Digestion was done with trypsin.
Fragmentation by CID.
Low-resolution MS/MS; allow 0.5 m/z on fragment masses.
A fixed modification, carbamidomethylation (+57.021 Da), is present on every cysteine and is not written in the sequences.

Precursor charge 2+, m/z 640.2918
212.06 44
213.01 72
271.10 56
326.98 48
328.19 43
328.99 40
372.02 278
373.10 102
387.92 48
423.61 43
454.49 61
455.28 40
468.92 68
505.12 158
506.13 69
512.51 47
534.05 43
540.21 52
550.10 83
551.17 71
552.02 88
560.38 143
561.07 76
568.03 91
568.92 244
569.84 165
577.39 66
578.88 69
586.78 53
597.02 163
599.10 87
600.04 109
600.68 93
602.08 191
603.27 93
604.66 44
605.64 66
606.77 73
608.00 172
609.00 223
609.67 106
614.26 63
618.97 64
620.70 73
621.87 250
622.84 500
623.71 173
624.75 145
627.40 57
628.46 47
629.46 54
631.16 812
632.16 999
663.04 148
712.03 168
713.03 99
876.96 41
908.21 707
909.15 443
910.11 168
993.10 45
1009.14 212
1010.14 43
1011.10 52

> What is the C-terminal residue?
R, arginine.

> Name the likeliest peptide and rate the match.
AAQTPVDQM[+15.9949]M[+15.9949]R
Estimated confidence: secure, 99%

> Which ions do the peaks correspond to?
597.02: y4 | 712.03: y5 | 908.21: y7 | 454.49: y7²⁺ | 1009.14: y8 | 505.12: y8²⁺ | 604.66: y10²⁺ | 372.02: b4 | 568.03: b6 | 550.10: b6-H2O | 540.21: a6 | 631.16: precursor-H2O²⁺ | 632.16: precursor-NH3²⁺ | 373.10: b4 13C | 713.03: y5 13C | 909.15: y7 13C | 1010.14: y8 13C

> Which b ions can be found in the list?
b4 and b6.

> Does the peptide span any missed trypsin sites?
Zero missed sites.

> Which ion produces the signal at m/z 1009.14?
The ion y8 gives the peak at m/z 1009.14; it corresponds to the last 8 residues (TPVDQMMR), charge 1+.

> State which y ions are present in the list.
y4, y5, y7, y8 and y10.